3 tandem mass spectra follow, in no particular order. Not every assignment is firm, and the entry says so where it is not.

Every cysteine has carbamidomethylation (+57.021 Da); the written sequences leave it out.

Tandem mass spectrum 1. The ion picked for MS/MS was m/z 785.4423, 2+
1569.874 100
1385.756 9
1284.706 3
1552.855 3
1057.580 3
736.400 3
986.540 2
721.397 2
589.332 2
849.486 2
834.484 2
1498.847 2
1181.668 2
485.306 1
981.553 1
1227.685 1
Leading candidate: ALTGGIAHLFK[Lactyl]QNK
Certainty: likely, 75%
Other candidates: something unlisted - long shot, 25%
Ion assignments:
1569.874 100 [precursor]
1385.756 9 [y(12)]
1284.706 3 [y(11)]
1552.855 3 [unassigned]
1057.580 3 [y(8)]
736.400 3 [y(5)]
986.540 2 [y(7)]
721.397 2 [b(8)]
589.332 2 [y(4)]
849.486 2 [y(6)]
834.484 2 [b(9)]
1498.847 2 [y(13)]
1181.668 2 [b(11)]
485.306 1 [unassigned]
981.553 1 [b(10)]
1227.685 1 [y(10)]

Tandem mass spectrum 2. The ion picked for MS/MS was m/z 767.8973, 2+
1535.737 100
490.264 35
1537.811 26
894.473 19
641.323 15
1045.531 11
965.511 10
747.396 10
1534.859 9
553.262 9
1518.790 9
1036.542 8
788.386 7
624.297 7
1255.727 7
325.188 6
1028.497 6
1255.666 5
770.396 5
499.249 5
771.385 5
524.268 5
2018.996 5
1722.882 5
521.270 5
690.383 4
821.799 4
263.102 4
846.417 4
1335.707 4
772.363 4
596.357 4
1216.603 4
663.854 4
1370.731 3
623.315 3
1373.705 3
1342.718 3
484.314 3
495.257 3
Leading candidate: EANLAAAFGK[Lactyl]PINF
Certainty: likely, 75%
Other candidates: something unlisted - long shot, 25%
Ion assignments:
1535.737 100 [unassigned]
490.264 35 [y(4)]
1537.811 26 [unassigned]
894.473 19 [y(7)]
641.323 15 [b(7)]
1045.531 11 [b(10)]
965.511 10 [y(8)]
747.396 10 [y(6)]
1534.859 9 [unassigned]
553.262 9 [b(6)-NH3]
1518.790 9 [unassigned]
1036.542 8 [y(9)]
788.386 7 [b(8)]
624.297 7 [b(7)-NH3]
1255.727 7 [unassigned]
325.188 6 [PIN internal]
1028.497 6 [b(10)-NH3]
1255.666 5 [b(12)]
770.396 5 [b(8)-H2O]
499.249 5 [b(5)]
771.385 5 [unassigned]
524.268 5 [unassigned]
2018.996 5 [unassigned]
1722.882 5 [unassigned]
521.270 5 [unassigned]
690.383 4 [y(5)]
821.799 4 [unassigned]
263.102 4 [y(2)-NH3]
846.417 4 [unassigned]
1335.707 4 [unassigned]
772.363 4 [unassigned]
596.357 4 [unassigned]
1216.603 4 [unassigned]
663.854 4 [unassigned]
1370.731 3 [unassigned]
623.315 3 [b(7)-H2O]
1373.705 3 [unassigned]
1342.718 3 [unassigned]
484.314 3 [unassigned]
495.257 3 [unassigned]

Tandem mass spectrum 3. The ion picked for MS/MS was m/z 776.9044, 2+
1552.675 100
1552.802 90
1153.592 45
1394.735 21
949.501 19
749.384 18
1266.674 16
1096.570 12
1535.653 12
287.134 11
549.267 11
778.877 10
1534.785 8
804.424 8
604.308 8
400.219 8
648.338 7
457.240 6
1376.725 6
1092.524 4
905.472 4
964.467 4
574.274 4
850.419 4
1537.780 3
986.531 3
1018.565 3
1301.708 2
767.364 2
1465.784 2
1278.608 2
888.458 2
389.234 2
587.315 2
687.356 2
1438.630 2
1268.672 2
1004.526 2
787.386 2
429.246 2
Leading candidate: SAQLGFK[Lactyl]TVCIEK
Certainty: likely, 75%
Other candidates: something unlisted - long shot, 25%
Ion assignments:
1552.675 100 [unassigned]
1552.802 90 [precursor]
1153.592 45 [y(9)]
1394.735 21 [y(11)]
949.501 19 [y(7)]
749.384 18 [y(6)]
1266.674 16 [y(10)]
1096.570 12 [y(8)]
1535.653 12 [unassigned]
287.134 11 [b(3)]
549.267 11 [y(4)]
778.877 10 [unassigned]
1534.785 8 [unassigned]
804.424 8 [b(7)]
604.308 8 [b(6)]
400.219 8 [b(4)]
648.338 7 [y(5)]
457.240 6 [b(5)]
1376.725 6 [y(11)-H2O]
1092.524 4 [unassigned]
905.472 4 [b(8)]
964.467 4 [unassigned]
574.274 4 [b(10)-NH3^2]
850.419 4 [unassigned]
1537.780 3 [unassigned]
986.531 3 [b(9)-H2O]
1018.565 3 [unassigned]
1301.708 2 [unassigned]
767.364 2 [unassigned]
1465.784 2 [unassigned]
1278.608 2 [unassigned]
888.458 2 [unassigned]
389.234 2 [unassigned]
587.315 2 [unassigned]
687.356 2 [unassigned]
1438.630 2 [unassigned]
1268.672 2 [unassigned]
1004.526 2 [unassigned]
787.386 2 [unassigned]
429.246 2 [a(5)]

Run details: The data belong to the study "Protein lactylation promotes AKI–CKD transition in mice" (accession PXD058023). Source organism: Mus musculus. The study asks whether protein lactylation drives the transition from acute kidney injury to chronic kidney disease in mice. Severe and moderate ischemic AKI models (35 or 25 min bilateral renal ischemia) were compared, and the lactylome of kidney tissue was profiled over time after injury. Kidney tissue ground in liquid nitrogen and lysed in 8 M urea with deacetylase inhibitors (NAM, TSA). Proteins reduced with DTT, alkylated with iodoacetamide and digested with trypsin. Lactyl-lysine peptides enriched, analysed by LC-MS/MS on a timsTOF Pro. The peptides result from digestion with trypsin. Measurements were performed with timsTOF Pro as the instrument. Fragment peaks have been charge-reduced to 1+ wherever their charge could be determined.